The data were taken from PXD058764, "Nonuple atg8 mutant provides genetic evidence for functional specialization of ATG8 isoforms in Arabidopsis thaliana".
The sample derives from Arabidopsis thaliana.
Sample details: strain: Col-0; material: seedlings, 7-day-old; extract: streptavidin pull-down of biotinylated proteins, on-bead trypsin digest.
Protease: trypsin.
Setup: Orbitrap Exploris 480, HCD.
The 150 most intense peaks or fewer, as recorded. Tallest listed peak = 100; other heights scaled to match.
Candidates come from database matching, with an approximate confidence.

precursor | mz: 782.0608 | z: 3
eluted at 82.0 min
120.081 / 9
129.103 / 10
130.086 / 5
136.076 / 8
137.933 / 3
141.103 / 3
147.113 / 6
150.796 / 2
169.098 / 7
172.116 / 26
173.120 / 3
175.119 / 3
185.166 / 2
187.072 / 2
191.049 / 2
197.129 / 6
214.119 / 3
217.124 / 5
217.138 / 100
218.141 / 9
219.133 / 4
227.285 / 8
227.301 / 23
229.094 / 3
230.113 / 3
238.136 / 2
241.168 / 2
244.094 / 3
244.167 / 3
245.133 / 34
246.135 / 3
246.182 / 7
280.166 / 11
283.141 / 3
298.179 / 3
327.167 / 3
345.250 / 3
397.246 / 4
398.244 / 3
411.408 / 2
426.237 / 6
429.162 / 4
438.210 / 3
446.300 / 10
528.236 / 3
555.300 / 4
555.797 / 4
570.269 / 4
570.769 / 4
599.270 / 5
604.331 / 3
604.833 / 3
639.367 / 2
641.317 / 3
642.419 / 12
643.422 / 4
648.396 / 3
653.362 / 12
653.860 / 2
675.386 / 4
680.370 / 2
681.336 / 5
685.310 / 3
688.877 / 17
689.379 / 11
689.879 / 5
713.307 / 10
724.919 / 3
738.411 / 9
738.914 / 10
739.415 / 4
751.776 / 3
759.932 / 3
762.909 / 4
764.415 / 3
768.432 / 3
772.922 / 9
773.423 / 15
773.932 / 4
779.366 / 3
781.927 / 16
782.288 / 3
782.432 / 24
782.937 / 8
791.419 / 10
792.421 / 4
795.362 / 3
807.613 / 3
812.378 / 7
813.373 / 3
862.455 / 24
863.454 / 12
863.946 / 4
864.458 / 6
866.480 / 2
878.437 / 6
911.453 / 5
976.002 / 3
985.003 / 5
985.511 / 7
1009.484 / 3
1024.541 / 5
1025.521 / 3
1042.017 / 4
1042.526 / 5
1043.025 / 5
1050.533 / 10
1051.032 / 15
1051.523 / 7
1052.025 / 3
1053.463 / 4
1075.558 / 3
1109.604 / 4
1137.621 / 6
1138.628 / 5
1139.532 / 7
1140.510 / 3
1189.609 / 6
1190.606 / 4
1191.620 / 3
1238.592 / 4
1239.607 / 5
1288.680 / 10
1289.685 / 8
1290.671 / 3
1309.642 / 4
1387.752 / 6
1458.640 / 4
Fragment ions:
mz,ion
147.113,y1
246.182,y2
345.250,y3
446.300,y4
642.419,y6
791.419,y7
862.455,y8
1075.558,y10
1189.609,y11
1288.680,y12
1387.752,y13
762.909,y14²⁺
985.003,y19²⁺
1050.533,y20²⁺
245.133,b2
129.103,y1-H2O
130.086,y1-NH3
976.002,y19-H2O²⁺
1042.017,y20-NH3²⁺
217.138,a2
280.166,int. PVT-H2O
298.179,int. PVT
397.246,int. PVTV
438.210,int. VSNH
218.141,a2+i
246.135,b2+i
643.422,y6+i
792.421,y7+i
863.454,y8+i
864.458,y8+2i
985.511,y19²⁺+i
1042.526,y20-NH3²⁺+i
1043.025,y20-NH3²⁺+2i
1051.032,y20²⁺+i
1190.606,y11+i
1289.685,y12+i
Plausible peptides:
1. MIMGSVSNHVVNNVAC(+45.99)PVTVVK, almost certain, 99%
PTMs: methylthio (MMTS) blocking on C16
Formula: C99H170N28O29S4
Precursor error: +1.5 ppm
Explained intensity: 43%
Bonds covered: 14 of 21
Observed mass: 2343.161 Da